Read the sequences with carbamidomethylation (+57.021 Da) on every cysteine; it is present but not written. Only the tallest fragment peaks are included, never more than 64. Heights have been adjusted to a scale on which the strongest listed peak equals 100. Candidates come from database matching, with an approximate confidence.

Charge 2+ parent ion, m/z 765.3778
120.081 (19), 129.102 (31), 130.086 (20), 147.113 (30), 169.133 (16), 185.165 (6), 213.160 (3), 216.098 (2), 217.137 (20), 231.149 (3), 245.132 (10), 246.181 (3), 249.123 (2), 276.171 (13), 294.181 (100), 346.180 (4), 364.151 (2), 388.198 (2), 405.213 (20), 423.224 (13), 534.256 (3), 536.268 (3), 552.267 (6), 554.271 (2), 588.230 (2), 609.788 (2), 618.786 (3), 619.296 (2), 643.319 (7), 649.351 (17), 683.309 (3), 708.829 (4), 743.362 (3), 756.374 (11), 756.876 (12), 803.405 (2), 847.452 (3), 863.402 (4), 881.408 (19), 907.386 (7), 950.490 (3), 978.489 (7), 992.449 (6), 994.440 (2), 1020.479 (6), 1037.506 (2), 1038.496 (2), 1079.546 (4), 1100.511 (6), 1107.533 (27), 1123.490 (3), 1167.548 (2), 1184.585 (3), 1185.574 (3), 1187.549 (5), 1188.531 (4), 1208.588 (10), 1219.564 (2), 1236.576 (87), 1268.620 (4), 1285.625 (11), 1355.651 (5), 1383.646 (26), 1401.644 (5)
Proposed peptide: IMTFRPTMEEFK
Assignment confidence: very high
Modified residues: none; Molecular formula: C69H108N16O19S2; Mass error: -0.5 ppm; Explained intensity: 85%; Source protein: Lysine-specific demethylase 4B (KDM4B, O94953); Position in protein: 15-26; Neutral mass: 1528.741 Da; Order taken from the database: I1-M2, P6-T7
Annotated peaks:
| m/z | ion |
|---|---|
| 120.08 | F immonium |
| 129.10 | y1-H2O |
| 130.09 | y1-NH3 |
| 147.11 | y1 |
| 217.14 | a2 |
| 245.13 | b2 |
| 249.12 | int(TF) |
| 276.17 | y2-H2O |
| 294.18 | y2 |
| 346.18 | b3 |
| 405.21 | y3-H2O |
| 423.22 | y3 |
| 534.26 | y4-H2O |
| 536.27 | int(MTFR) |
| 552.27 | y4 |
| 554.27 | b9^2 |
| 588.23 | int(PTMEE) |
| 609.79 | b10-H2O^2 |
| 618.79 | b10^2 |
| 643.32 | y10^2 |
| 649.35 | b5 |
| 683.31 | y5 |
| 756.37 | precursor-H2O^2 |
| 756.88 | precursor-H2O^2 iso1 |
| 847.45 | b7 |
| 863.40 | y7-H2O |
| 881.41 | y7 |
| 950.49 | a8 |
| 978.49 | b8 |
| 1020.48 | y8-NH3 |
| 1037.51 | y8 |
| 1079.55 | a9 |
| 1107.53 | b9 |
| 1167.55 | y9-NH3 |
| 1184.59 | y9 |
| 1208.59 | a10 |
| 1236.58 | b10 |
| 1285.63 | y10 |
| 1355.65 | a11 |
| 1383.65 | b11 |

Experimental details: Organism of origin: Homo sapiens. The digest was prepared with trypsin. The data were collected using HCD fragmentation.